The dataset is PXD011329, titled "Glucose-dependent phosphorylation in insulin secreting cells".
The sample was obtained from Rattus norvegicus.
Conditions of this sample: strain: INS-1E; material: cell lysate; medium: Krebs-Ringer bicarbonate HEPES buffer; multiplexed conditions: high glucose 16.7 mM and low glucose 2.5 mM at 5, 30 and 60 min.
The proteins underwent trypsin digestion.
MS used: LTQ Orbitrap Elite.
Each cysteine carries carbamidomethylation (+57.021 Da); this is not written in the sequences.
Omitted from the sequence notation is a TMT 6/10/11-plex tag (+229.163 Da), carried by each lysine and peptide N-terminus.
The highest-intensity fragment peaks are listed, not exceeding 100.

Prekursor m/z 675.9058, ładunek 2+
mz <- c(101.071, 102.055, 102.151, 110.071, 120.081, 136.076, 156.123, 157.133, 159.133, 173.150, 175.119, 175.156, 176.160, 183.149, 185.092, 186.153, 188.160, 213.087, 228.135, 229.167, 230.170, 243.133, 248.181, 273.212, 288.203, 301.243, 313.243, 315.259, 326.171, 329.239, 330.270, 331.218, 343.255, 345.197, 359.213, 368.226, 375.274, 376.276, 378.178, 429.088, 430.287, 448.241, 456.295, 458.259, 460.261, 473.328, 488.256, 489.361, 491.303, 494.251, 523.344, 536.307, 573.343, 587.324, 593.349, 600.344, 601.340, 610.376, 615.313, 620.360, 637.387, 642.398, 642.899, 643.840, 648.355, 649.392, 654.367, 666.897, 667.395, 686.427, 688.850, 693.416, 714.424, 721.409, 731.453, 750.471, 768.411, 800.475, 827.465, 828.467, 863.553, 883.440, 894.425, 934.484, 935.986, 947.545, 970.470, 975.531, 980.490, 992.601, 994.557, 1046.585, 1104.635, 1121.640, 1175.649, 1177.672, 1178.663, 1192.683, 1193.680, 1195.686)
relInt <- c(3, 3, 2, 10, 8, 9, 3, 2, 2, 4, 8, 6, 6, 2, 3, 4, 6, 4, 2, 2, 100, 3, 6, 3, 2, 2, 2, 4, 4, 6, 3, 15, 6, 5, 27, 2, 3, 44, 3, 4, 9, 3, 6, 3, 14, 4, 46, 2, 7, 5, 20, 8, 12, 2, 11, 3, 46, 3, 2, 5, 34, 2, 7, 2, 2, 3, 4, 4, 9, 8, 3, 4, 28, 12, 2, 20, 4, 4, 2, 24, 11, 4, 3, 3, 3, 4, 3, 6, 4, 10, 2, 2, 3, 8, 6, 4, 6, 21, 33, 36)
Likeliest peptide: EELINFK
Estimated confidence: very strong, 99%
Alternative assignments: none
Monoisotopic mass: 1349.7960 Da
Mass error: +0.7 ppm
Bond coverage: 6 of 6
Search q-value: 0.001
Order not shown by the fragments: none
Annotation: 102.055 imm(E), 120.081 imm(F), 228.135 internal IN, 230.170 tag ion, 243.133 internal EL, 331.218 a1, 359.213 b1, 376.276 y1, 460.261 a2, 488.256 b2, 523.344 y2, 573.343 a3, 601.340 b3, 620.360 y3-17, 637.387 y3, 666.897 precursor-18(2+), 667.395 precursor-17(2+), 686.427 a4, 714.424 b4, 750.471 y4, 800.475 a5, 828.467 b5, 863.553 y5, 947.545 a6, 975.531 b6, 992.601 y6